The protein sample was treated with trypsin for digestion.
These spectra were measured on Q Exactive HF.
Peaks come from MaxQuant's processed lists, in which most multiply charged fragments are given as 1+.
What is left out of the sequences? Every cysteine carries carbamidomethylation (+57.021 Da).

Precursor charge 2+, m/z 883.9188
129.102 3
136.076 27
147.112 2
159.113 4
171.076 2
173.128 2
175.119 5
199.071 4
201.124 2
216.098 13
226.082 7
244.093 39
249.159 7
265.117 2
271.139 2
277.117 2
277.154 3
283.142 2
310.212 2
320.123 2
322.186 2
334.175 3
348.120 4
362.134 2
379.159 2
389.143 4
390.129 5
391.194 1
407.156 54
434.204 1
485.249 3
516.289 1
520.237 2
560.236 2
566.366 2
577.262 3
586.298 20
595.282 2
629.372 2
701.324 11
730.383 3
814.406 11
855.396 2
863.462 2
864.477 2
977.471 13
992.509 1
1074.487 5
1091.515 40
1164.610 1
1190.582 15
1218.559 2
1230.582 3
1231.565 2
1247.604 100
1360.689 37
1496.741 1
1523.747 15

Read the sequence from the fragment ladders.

The neutral mass calculated from the precursor m/z 883.9188 and charge 2+ is 1765.823 Da.

y-ion ladder, read starting at the C-terminus, from H2O plus a proton (19.018):
y1 175.119: +156.101 = R
y2 322.186: +147.067 = F
y3 485.249: +163.063 = Y
y4 586.298: +101.049 = T
y5 701.324: +115.026 = D
y6 814.406: +113.082 = L/I
y7 977.471: +163.065 = Y
y8 1091.515: +114.044 = N
y9 1190.582: +99.067 = V
y10 1247.604: +57.022 = G
y11 1360.689: +113.085 = L/I
y12 1523.747: +163.058 = Y
Gap between the last y ion and the whole peptide (MH+): 243.08 = a gap, perhaps D + Q, or E + N, or G + W

b series (read from the N-terminus; start 1.007, a proton):
b2 244.093: +243.086 = a gap, perhaps D + Q, or E + N, or G + W
b3 407.156: +163.063 = Y
b4 520.237: +113.081 = L/I
b5 577.262: +57.025 = G

Sequence with mass gaps: {243.086}YLGVNYLDTYFR. L stands for leucine or isoleucine, which have the same mass.

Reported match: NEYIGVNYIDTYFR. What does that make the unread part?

243.086 = NE (calculated 243.086)
Whole peptide: calculated 1765.831 Da, measured 1765.823.

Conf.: 0.99
Matched peaks: 1247.604: y10, 407.156: b3, 1091.515: y8, 244.093: b2, 1360.689: y11, 136.076: Imm-Y, 586.298: y4, 1190.582: y9, 1523.747: y12, 977.471: y7, 216.098: a2, 701.324: y5, 814.406: y6, 249.159: int YI-CO, 226.082: b2-H2O, 175.119: y1, 1074.487: y8-NH3, 390.129: b3-NH3, 389.143: b3-H2O, 277.154: int YI, 1230.582: y10-NH3, 334.175: int YIG, 485.249: y3, 577.262: b5, 265.117: int TY, 322.186: y2, 520.237: b4, 271.139: int GVN, 379.159: a3, 560.236: b5-NH3, 434.204: int GVNY, 391.194: int NYI